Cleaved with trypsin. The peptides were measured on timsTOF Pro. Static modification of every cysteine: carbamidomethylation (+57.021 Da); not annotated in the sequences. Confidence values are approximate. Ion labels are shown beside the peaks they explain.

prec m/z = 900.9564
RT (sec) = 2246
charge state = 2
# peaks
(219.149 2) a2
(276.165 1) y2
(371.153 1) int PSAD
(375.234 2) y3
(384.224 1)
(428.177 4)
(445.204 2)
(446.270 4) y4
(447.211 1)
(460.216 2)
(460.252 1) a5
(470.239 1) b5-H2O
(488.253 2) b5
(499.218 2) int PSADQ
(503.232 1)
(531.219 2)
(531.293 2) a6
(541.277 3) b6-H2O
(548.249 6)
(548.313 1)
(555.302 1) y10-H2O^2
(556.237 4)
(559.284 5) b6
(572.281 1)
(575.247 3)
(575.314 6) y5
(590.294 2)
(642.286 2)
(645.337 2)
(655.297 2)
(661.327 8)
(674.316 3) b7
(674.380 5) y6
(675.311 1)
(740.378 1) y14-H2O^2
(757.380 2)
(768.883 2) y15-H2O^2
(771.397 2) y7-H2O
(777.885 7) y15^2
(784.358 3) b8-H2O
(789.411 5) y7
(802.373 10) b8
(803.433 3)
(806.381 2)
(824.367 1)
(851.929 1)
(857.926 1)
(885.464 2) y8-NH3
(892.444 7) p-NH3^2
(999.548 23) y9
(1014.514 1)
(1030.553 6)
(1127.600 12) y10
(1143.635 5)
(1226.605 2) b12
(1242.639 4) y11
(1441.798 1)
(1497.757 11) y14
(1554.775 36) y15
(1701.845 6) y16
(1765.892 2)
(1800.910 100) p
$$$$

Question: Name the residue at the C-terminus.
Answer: Arginine (R)

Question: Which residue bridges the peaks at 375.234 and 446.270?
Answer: The gap amounts to 71.036; the matching residue is alanine (A) at residue mass 71.037.

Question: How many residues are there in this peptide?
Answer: 17 residues long.

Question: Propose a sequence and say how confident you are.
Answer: VFGPSADQPLDVEAVTR
Reliability: confident, 99%

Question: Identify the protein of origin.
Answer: N-methylhydantoinase HyuB (CCNA_02454, A0A0H3C9T9), residues 373 to 389.

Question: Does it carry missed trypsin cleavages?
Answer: Missed cleavages: none.

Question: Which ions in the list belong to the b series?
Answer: b5, b6, b7, b8 and b12.

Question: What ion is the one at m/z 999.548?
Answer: m/z 999.548 corresponds to y9, i.e. the last 9 residues (PLDVEAVTR), charge 1+.